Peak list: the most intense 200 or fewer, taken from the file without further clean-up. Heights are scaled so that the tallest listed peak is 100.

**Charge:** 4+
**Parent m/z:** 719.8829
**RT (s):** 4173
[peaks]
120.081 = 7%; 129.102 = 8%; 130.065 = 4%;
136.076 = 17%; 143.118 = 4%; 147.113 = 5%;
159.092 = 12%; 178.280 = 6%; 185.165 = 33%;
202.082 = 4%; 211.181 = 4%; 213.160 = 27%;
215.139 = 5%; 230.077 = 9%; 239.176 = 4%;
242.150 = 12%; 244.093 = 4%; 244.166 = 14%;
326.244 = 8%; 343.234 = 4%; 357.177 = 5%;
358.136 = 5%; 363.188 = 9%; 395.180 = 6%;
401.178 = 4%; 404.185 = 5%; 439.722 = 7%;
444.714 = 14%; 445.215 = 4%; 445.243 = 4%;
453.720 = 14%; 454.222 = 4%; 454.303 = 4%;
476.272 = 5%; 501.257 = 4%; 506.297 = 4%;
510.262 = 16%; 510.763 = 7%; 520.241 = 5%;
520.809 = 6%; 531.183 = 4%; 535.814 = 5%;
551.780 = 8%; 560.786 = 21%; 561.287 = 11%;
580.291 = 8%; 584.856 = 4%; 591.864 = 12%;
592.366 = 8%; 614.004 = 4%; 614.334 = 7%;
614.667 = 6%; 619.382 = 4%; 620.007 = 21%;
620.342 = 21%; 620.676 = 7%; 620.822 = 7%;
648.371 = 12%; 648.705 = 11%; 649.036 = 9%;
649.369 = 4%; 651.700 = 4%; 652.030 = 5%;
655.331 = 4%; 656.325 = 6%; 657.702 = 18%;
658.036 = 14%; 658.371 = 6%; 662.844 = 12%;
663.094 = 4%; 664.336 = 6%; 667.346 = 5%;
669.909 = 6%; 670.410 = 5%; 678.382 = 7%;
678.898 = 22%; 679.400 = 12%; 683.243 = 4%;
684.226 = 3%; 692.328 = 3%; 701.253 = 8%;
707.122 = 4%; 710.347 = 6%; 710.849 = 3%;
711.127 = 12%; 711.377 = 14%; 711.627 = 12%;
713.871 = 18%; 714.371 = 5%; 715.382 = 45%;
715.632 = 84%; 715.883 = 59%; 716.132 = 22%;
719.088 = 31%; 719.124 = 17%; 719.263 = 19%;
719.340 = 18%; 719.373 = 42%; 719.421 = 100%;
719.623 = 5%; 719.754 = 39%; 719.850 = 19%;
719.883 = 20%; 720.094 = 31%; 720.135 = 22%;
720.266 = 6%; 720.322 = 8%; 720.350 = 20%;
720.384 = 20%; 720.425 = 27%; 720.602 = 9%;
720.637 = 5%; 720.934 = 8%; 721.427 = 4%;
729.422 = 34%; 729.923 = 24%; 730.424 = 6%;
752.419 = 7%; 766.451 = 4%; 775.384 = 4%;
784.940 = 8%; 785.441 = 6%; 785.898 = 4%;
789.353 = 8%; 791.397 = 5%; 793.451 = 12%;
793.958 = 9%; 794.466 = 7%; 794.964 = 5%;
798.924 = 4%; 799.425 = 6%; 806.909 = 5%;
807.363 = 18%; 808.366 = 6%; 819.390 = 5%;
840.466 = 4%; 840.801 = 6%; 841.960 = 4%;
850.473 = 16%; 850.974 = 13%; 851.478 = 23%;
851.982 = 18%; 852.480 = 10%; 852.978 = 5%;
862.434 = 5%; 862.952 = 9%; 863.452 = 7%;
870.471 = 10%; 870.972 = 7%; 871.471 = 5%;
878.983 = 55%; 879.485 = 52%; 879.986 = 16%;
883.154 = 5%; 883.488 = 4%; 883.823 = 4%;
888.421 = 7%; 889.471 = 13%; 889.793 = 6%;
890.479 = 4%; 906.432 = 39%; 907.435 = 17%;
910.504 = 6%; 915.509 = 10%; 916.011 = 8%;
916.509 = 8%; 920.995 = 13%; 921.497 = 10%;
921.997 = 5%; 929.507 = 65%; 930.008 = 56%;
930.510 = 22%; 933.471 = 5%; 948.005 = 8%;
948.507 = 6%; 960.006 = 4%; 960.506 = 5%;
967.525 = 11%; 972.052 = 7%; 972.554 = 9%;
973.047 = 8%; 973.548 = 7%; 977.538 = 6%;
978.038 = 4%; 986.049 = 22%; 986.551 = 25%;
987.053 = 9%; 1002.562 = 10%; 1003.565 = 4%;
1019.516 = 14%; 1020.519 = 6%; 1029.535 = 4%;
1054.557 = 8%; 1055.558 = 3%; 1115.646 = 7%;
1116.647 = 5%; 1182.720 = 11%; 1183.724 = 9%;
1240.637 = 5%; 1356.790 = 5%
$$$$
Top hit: NDQGKYTVLTGNQTGALLLHYLLSEK
Confidence: 0.99
Modified residues: none; Monoisotopic mass: 2875.5080 Da; Error: -1.9 ppm; Explained intensity: 59%; Protein's organism: Bacillus subtilis; Measured neutral mass: 2875.502 Da
Fragment assignments:
- 715.632: precursor-NH3++++
- 929.507: y17++
- 715.883: precursor-NH3++++ iso1
- 930.008: y17++ iso1
- 878.983: y16++
- 879.485: y16++ iso1
- 715.382: precursor-H2O++++
- 906.432: b8
- 729.422: y13++
- 185.165: VL-CO internal
- 213.160: VL internal
- 986.551: y18++ iso1
- 729.923: y13++ iso1
- 851.478: y15++ iso2
- 678.898: y12++
- 716.132: precursor-NH3++++ iso2
- 720.135: precursor++++ iso1
- 930.510: y17++ iso2
- 986.049: y18++
- 620.007: y17+++
- 620.342: y17+++ iso1
- 560.786: b10++
- 719.883: precursor++++
- 851.982: y15++ iso3
- 657.702: y18+++
- 807.363: b7
- 136.076: Y immonium
- 907.435: b8 iso1
- 879.986: y16++ iso2
- 850.473: y15++
- 510.262: b9++
- 444.714: b8-H2O++
- 453.720: b8++
- 658.036: y18+++ iso1
- 1019.516: b9
- 920.995: y17-NH3++
- 850.974: y15++ iso1
- 889.471: y7
- 679.400: y12++ iso1
- 793.451: y14++
- 242.150: GAL internal
- 561.287: b10++ iso1
- 1002.562: y8
- 921.497: y17-NH3++ iso1
- 870.471: y16-NH3++
- 793.958: y14++ iso1
- 230.077: b2
- 363.188: y3
- 987.053: y18++ iso2
- 784.940: y14-NH3++
- 129.102: y1-H2O
- 789.353: b7-H2O
- 580.291: b11-H2O++
- 551.780: b10-H2O++
- 510.763: b9++ iso1
- 794.466: y14++ iso2
- 870.972: y16-NH3++ iso1
- 752.419: y6
- 1115.646: y9
- 620.676: y17+++ iso2
- 888.421: b8-H2O
- 840.801: y23+++ iso1
- 1020.519: b9 iso1
- 730.424: y13++ iso2
- 808.366: b7 iso1
- 977.538: y18-NH3++
- 710.347: b13++
- 785.441: y14-NH3++ iso1
- 395.180: b7-H2O++
- 658.371: y18+++ iso2
- 147.113: y1
- 921.997: y17-NH3++ iso2
- 1116.647: y9 iso1
- 215.139: LT internal
- 476.272: y4
- 358.136: b3
- 404.185: b7++
- 794.964: y14++ iso3
- 883.154: y24+++
- 1356.790: y12
- 871.471: y16-NH3++ iso2
- 244.093: DQ internal
- 445.215: b8-H2O++ iso1
- 978.038: y18-NH3++ iso1
- 501.257: b9-H2O++
- 890.479: y7 iso1
- 202.082: a2
- 841.960: y15-NH3++
- 1003.565: y8 iso1
- 840.466: y23+++
- 883.488: y24+++ iso1
- 401.178: TGNQ internal
- 454.222: b8++ iso1
- 445.243: y7++
- 883.823: y24+++ iso2
- 710.849: b13++ iso1

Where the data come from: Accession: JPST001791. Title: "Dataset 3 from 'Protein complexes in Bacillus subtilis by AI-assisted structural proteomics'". The material is from Bacillus subtilis subsp. subtilis str. 168. The sample: strain: 168; material: cells, soluble proteome; treatment: in-cell crosslinking with DSSO; extract: crosslinked peptides enriched by cation exchange and size exclusion chromatography. Digest: trypsin. MS used: Orbitrap Fusion Lumos.